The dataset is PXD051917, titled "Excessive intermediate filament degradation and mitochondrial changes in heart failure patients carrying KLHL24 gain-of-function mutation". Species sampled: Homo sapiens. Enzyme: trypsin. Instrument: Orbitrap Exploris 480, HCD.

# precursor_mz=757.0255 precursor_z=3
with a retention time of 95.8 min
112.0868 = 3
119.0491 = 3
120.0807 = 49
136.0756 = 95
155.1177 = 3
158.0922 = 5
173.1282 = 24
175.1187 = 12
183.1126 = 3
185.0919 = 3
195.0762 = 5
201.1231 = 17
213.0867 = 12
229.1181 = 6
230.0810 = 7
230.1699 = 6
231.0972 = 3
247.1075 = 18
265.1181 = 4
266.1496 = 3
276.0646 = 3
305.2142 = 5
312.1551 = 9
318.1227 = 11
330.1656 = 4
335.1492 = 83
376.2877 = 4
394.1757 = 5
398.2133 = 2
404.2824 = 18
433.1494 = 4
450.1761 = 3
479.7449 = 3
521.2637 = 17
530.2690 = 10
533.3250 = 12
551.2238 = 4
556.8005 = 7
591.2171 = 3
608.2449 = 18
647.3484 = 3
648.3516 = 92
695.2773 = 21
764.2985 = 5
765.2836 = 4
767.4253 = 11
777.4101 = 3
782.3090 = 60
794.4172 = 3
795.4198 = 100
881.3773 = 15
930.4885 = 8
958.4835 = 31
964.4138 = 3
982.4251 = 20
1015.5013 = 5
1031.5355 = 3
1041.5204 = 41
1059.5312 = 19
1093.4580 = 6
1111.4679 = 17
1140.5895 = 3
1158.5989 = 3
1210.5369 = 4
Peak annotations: y1 = 175.1187 | y2 = 335.1492 | y3 = 450.1761 | y4 = 551.2238 | y5 = 608.2449 | y6 = 695.2773 | y7 = 782.3090 | y8 = 881.3773 | y9 = 982.4251 | y10 = 1111.4679 | y11 = 1210.5369 | b1 = 404.2824 | b2 = 533.3250 | b3 = 648.3516 | b4 = 795.4198 | b5 = 958.4835 | b6 = 1059.5312 | b7 = 1158.5989 | y1-NH3 = 158.0922 | y2-NH3 = 318.1227 | y3-NH3 = 433.1494 | y5-NH3 = 591.2171 | y7-H2O = 764.2985 | y7-NH3 = 765.2836 | y9-H2O = 964.4138 | y10-H2O = 1093.4580 | b4-H2O = 777.4101 | b6-H2O = 1041.5204 | b7-H2O = 1140.5895 | a1 = 376.2877 | a4 = 767.4253 | a5 = 930.4885 | a6 = 1031.5355 | TV-CO internal = 173.1282 | TV-H2O internal = 183.1126 | TV internal = 201.1231 | ET-H2O internal = 213.0867 | VE internal = 229.1181 | ET internal = 231.0972 | YT-H2O internal = 247.1075 | YT internal = 265.1181 | DC(cam) internal = 276.0646 | TVE-H2O internal = 312.1551 | TVE internal = 330.1656 | imm. R-NH3 = 112.0868 | imm. F = 120.0807 | imm. Y = 136.0756 | intact tag = 305.2142
Possible identities:
1. (tmtpro)-VEDFYTVETVSSGTDC(cam)R (0.99)
Molecular formula: C90[13C]7H150N22[15N]2O36S; Monoisotopic mass: 2268.0541 Da; Mass error: +0.3 ppm; Matched intensity: 91%; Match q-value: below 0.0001; Species: Homo sapiens; Precursor neutral mass: 2268.055 Da; Residues the ladder does not order: none